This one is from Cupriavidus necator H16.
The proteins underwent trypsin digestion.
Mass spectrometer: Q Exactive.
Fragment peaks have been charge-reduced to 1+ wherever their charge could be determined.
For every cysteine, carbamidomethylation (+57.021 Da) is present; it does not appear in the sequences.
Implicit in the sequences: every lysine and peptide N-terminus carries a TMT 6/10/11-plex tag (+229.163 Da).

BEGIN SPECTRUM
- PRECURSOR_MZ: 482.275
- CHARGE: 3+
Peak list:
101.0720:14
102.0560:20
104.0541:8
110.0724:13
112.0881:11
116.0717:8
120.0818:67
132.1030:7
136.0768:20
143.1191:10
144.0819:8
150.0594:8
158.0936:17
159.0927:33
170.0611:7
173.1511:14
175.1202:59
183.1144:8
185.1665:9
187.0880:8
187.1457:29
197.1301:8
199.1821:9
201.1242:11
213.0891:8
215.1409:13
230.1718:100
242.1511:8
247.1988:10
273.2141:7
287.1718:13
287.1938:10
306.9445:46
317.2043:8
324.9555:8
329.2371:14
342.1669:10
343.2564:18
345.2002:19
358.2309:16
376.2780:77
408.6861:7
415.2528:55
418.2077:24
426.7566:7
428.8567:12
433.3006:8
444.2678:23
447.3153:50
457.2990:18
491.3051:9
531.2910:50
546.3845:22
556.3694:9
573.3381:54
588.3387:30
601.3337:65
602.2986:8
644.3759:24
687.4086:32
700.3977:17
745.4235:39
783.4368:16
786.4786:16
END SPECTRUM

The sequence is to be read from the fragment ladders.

The precursor, m/z 482.275 with charge state 3+, has neutral mass 1443.803 Da.

Stepping through the y ions from the C-terminus, beginning from water plus a proton (19.018):
y1 175.1202: +156.1024 = R
y3 418.2077: +243.0875 = maybe D + Q, or E + N, or G + W; order not shown
y4 531.2910: +113.0833 = L/I
y5 644.3759: +113.0849 = L/I
y6 745.4235: +101.0476 = T
End of the y ladder to MH+: 699.39 = a gap that this step does not resolve

Series: b; read from: N-terminus; start: a proton (1.007):
b1 287.1938: +286.1865 = G with the terminal +229.16
b2 358.2309: +71.0371 = A
b3 415.2528: +57.0219 = G
b4 601.3337: +186.0809 = W
b5 700.3977: +99.0640 = V

Sequence with mass gaps: GAGWVTLL[243.0875]R. Any L could be I.

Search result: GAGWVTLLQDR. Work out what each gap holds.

- QD: calculated 243.086, observed 243.0875
The peptide's calculated mass is 1443.804 Da.

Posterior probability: 0.99
Annotated peaks: 230.1718 is cleaved tag; 601.3337 is b4; 175.1202 is y1; 415.2528 is b3; 573.3381 is a4; 531.2910 is y4; 745.4235 is y6; 159.0927 is imm W; 418.2077 is y3; 644.3759 is y5; 700.3977 is b5; 158.0936 is y1-NH3; 358.2309 is b2; 783.4368 is b6-H2O; 101.0720 is imm Q; 112.0881 is imm R-NH3; 287.1938 is b1